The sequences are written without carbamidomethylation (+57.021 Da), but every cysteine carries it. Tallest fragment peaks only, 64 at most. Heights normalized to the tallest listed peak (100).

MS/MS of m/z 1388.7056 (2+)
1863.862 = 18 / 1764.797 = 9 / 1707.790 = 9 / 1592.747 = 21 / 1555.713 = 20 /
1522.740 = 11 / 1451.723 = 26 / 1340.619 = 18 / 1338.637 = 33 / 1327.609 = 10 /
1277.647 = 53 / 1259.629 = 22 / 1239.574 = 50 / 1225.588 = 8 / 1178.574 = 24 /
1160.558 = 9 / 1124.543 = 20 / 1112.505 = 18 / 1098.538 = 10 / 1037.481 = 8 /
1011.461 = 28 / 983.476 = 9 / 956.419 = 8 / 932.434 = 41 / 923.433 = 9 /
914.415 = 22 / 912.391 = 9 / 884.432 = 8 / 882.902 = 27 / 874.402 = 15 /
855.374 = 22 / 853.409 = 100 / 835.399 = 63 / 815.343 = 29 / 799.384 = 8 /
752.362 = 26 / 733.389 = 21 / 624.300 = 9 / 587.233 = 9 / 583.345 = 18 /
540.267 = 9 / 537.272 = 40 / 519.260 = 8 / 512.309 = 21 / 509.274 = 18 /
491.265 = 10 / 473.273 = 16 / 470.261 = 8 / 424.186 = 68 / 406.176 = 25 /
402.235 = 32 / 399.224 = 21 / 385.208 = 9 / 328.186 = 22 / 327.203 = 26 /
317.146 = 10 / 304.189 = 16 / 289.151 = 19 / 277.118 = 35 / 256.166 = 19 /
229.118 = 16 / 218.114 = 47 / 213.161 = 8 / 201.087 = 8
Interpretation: EFFISQTPDLVDEADGVIDVLALAAQ
Probability correct: 0.99
Not ruled out: -
Molecular formula: C125H194N28O43; Theoretical neutral mass: 2775.3855 Da; Precursor error: +4.0 ppm; Matched intensity: 59%; Backbone bonds with an ion: 16 of 25; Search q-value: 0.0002; Residues whose order the peaks leave open: E1-F2, P8-L10, D12-A14, I18-L21, A25-Q26
Fragment assignments:
b7: 853.41
b3: 424.19
b7-H2O: 835.40
b11: 1277.65
y2: 218.11
b4: 537.27
b2: 277.12
y4: 402.24
b6: 752.36
int. ALAA: 327.20
b3-H2O: 406.18
b10: 1178.57
int. DLV: 328.19
b11-H2O: 1259.63
b14: 1592.75
int. DVLA: 399.22
int. ALA: 256.17
y3: 289.15
a4: 509.27
b17: 1863.86
y5: 473.27
int. DL: 229.12
int. SQT: 317.15
b15: 1707.79
y4-NH3: 385.21
b5: 624.30
b10-H2O: 1160.56
int. PDLVD: 540.27
b16: 1764.80
b4-H2O: 519.26
y2-NH3: 201.09
int. LV: 213.16

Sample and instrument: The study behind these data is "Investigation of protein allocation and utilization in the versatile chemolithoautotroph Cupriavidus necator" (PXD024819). Sample origin: Cupriavidus necator H16. Recorded for this sample: strain: H16 (DSM 428); genome: GCA_000009285.2; material: whole cells; setting: chemostat steady state; medium: minimal medium, ammonium limitation (fructose carbon source); dilution rate: 0.20 per hour. The digesting enzyme was trypsin. Mass spectrometer: Q Exactive HF. Fragmentation method: HCD.